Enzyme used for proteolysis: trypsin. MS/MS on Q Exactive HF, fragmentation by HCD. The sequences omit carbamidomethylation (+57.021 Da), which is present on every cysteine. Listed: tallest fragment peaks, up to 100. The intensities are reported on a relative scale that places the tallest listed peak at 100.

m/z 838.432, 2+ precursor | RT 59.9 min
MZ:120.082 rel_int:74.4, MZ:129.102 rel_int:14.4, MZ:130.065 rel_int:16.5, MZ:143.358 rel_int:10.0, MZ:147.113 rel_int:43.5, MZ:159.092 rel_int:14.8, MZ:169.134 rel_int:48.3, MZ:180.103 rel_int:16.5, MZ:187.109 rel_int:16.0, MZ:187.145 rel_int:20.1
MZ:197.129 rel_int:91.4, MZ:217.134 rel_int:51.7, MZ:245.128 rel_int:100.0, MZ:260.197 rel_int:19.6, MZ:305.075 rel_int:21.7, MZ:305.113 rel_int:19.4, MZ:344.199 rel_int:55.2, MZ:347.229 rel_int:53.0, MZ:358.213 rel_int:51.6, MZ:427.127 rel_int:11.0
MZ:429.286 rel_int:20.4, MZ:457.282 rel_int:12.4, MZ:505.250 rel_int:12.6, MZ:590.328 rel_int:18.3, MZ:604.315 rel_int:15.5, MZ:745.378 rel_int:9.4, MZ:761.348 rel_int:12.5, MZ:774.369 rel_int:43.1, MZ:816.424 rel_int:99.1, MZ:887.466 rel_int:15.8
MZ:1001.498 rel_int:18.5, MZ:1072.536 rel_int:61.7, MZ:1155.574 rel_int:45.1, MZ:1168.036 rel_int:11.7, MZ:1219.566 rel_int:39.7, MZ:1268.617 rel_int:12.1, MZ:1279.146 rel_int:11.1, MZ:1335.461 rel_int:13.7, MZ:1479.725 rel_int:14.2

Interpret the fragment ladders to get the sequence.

The precursor at m/z 838.432 with charge 2+ has a neutral mass of 1674.849 Da.

y ladder, starting at 19.018 for water plus a proton, read from the C-terminus:
y1 147.113: +128.095 = K
y2 260.197: +113.084 = L/I
y3 347.229: +87.032 = S
y5 590.328: +243.099 = a gap that may be D + Q, or E + N, or G + W (this step gives no order)
y7 816.424: +226.096 = a gap that may be E + P (this step gives no order)
y8 887.466: +71.042 = A
y9 1001.498: +114.032 = N
y10 1072.536: +71.038 = A
y11 1219.566: +147.030 = M(+15.99)
y13 1479.725: +260.159 = a gap that may be F + L/I (this step gives no order)
Last y ion to MH+: 196.13 = a gap that may be P + V (this step gives no order)

The b ions, taken from the N-terminus, build up from a proton (1.007):
b2 197.129: +196.122 = a gap that may be P + V (this step gives no order)
b3 344.199: +147.070 = F
b4 457.282: +113.083 = L/I
b5 604.315: +147.033 = M(+15.99)

These steps get as far as <196.122>FLM[Oxidation]ANA<226.096><243.099>SLK, leaving the gaps open. L stands for leucine or isoleucine, which have the same mass.

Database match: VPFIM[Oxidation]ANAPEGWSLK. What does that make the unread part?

VP accounts for the 196.122 gap (calc. 196.121).
PE accounts for the 226.096 gap (calc. 226.095).
GW accounts for the 243.099 gap (calc. 243.101).
The peptide's calculated mass is 1674.844 Da.

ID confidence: 99%
Annotated peaks: 245.128 (int PF) | 816.424 (y7) | 197.129 (b2) | 120.082 (F immonium) | 1072.536 (y10) | 344.199 (b3) | 347.229 (y3) | 217.134 (int PF-CO) | 358.213 (int PFI) | 169.134 (a2) | 1155.574 (y11-CH4SO) | 147.113 (y1) | 1219.566 (y11) | 429.286 (a4) | 260.197 (y2) | 1001.498 (y9) | 590.328 (y5) | 887.466 (y8) | 604.315 (b5) | 159.092 (W immonium) | 129.102 (y1-H2O) | 1479.725 (y13) | 505.250 (int PFIM[Oxidation]) | 457.282 (b4)